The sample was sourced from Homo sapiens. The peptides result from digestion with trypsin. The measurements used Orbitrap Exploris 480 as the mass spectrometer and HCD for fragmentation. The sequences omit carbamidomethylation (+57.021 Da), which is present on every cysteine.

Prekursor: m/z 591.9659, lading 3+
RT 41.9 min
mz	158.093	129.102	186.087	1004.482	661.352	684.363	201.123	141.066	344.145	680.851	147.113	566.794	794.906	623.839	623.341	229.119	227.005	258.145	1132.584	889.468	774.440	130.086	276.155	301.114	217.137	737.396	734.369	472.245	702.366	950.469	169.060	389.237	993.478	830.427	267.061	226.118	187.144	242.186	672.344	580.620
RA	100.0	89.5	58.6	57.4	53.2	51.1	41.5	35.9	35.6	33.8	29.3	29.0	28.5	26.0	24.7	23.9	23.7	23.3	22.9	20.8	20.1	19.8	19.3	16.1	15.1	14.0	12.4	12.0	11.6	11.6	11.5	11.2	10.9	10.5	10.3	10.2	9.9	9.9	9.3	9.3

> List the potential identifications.
NADIDLKDDLGNTLEK
Certainty: secure

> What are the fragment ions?
y1 +K 147.113
y2 +E 276.155
y3 +L 389.237
y6 +GNT 661.352
y7 +L 774.440
y8 +D 889.468
y9 +D 1004.482
y10 +K 1132.584
y10²⁺ 566.794
y11²⁺ +L 623.341
y12²⁺ +D 680.851
y13²⁺ +I 737.396
y14²⁺ +D 794.906
y15²⁺ +A 830.427
b2 +NA 186.087
b3 +D 301.114
y1-H2O 129.102
y1-NH3 130.086
y2-H2O 258.145
y12-NH3²⁺ 672.344
b2-NH3 169.060
a2 158.093
int. DI-CO 201.123
int. DI 229.119
int. LK 242.186
int. DID 344.145
y11²⁺ M+1 623.839

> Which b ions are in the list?
b2 and b3.